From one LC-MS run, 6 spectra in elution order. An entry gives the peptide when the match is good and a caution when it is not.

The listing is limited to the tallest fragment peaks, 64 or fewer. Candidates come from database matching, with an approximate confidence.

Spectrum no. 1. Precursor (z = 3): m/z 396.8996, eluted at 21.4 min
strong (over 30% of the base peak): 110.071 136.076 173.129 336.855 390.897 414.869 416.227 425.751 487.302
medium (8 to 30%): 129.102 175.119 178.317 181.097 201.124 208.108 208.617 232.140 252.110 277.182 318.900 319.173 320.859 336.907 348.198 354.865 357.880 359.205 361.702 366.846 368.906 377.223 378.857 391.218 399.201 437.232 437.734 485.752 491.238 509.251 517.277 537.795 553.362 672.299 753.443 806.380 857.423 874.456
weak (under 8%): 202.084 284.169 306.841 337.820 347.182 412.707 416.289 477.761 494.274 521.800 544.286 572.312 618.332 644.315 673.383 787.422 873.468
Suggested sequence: QPLPAEHLRK
Estimated probability: 0.40
Alternative assignments: -
Neutral mass: 1187.677 Da
Explained peaks: 110.071: imm(H); 129.102: y1-H2O; 208.108: b2-H2O; 277.182: y4++; 284.169: y7+++; 377.223: y6++; 390.897: p-H2O+++; 391.218: p-NH3+++; 425.751: y7++; 521.800: b9++; 553.362: y4; 618.332: b6-H2O; 753.443: y6

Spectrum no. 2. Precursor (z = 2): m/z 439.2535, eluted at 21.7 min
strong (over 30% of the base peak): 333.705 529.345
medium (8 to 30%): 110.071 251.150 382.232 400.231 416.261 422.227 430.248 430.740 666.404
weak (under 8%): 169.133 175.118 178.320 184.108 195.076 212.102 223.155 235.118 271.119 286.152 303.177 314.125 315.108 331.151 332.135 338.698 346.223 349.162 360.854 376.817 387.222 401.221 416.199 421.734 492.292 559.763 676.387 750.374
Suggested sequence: no confident match
Neutral mass: 876.492 Da

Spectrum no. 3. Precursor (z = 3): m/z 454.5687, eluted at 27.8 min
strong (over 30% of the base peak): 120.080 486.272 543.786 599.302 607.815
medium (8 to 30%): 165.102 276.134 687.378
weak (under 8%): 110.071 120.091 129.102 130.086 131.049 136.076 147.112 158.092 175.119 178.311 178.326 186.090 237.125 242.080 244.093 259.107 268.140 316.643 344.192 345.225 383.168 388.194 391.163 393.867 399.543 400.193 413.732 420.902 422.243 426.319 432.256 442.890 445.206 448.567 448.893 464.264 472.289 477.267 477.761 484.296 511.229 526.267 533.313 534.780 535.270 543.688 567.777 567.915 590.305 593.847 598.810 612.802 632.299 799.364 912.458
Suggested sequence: none found
Neutral mass: 1360.684 Da

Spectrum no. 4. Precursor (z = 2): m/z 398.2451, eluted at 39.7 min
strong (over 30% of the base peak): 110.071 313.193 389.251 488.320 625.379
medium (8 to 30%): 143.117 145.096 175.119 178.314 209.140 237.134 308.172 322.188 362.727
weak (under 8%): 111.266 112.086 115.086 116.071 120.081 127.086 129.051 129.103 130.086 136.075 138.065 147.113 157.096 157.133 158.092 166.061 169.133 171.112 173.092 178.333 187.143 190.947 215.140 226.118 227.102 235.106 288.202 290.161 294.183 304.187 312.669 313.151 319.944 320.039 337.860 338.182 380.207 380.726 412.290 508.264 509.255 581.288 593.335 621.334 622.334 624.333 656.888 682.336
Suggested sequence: none found
Neutral mass: 794.476 Da

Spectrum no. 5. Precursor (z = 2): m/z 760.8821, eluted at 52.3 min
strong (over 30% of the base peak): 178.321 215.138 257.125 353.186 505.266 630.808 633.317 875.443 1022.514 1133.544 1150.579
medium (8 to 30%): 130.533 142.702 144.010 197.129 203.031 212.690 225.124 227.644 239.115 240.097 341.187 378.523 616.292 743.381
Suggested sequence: ELQQFLEQEQTK
Estimated probability: 0.90
Alternative assignments: -
Modified residues: none
Calculated monoisotopic mass: 1519.7518 Da
Mass error: -1.4 ppm
Bonds covered: 5 of 11
Neutral mass: 1519.750 Da
Explained peaks: 215.138: a2; 225.124: b2-H2O; 257.125: internal QQ; 353.186: b3-H2O; 505.266: y4; 616.292: y5-NH3; 630.808: y10-H2O++; 633.317: y5; 875.443: y7; 1022.514: y8; 1133.544: y9-NH3; 1150.579: y9

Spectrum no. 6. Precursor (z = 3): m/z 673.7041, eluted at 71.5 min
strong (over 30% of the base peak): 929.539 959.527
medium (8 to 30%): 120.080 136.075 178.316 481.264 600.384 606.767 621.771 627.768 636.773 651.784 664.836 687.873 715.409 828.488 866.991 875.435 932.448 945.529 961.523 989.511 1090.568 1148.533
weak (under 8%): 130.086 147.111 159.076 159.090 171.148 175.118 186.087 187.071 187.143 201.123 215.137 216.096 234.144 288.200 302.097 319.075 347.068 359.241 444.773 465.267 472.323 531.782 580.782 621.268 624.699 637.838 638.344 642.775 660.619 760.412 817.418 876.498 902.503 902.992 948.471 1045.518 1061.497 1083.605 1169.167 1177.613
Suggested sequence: no peptide assigned
Neutral mass: 2018.090 Da

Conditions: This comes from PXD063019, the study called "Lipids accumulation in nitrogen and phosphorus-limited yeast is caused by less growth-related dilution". The study covers Yarrowia lipolytica and Rhodotorula toruloides. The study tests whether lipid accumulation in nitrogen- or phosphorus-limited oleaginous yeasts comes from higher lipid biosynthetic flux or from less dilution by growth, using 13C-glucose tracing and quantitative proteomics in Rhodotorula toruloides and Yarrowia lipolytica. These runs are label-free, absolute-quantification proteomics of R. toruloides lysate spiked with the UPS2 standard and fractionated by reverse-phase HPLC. Recorded for this sample: strain: IFO0880; material: cells; method: label-free data-dependent acquisition, Orbitrap Fusion Lumos. For digestion, trypsin was used. Fragmentation was done with HCD.